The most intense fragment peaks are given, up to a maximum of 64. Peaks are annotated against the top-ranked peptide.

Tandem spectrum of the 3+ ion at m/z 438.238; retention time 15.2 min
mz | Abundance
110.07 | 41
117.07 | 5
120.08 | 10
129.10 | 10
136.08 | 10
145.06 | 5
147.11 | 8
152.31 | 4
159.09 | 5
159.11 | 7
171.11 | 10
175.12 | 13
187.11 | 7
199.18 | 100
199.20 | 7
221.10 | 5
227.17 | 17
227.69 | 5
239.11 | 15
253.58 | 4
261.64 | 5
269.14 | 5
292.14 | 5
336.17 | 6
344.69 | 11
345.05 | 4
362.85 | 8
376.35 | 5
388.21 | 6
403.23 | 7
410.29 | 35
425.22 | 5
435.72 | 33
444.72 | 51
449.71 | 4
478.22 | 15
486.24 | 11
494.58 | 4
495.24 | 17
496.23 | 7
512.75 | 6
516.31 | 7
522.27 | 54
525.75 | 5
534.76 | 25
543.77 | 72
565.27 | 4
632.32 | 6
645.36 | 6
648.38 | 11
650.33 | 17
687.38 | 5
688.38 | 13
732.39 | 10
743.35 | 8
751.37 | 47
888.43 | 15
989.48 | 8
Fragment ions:
- 175.12: y1 +R
- 425.22: y3 +SY
- 522.27: y4 +P
- 261.64: y4++
- 650.33: y5 +Q
- 751.37: y6 +T
- 888.43: y7 +H
- 444.72: y7++
- 989.48: y8 +T
- 495.24: y8++
- 543.77: y9++ +P
- 362.85: y9+++
- 227.17: b2 +LI
- 632.32: y5-H2O
- 435.72: y7-H2O++
- 486.24: y8-H2O++
- 534.76: y9-H2O++
- 199.18: a2
- 221.10: internal TH-H2O
- 239.11: internal TH
- 336.17: internal PTH
- 565.27: internal PTHTQ
- 110.07: imm. H
- 136.08: imm. Y
Candidate sequences:
* LIPTHTQPSYR (99%)
Modifications: none
Chemical formula: C59H93N17O17
Theoretical neutral mass: 1311.6935 Da
Explained intensity: 69%
Bond coverage: 8 of 10
Neutral mass: 1311.692 Da
Specificity: one end was not made by the enzyme
Order not fixed by the main ion series: S9-Y10

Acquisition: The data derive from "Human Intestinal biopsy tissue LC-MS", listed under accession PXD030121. Species: Homo sapiens. The sample: material: colon biopsy tissue; clinical group: severe ulcerative colitis; treatment: none (no infliximab history). The digest was prepared with trypsin. Instrument: Orbitrap Exploris 480 (fragmentation by HCD).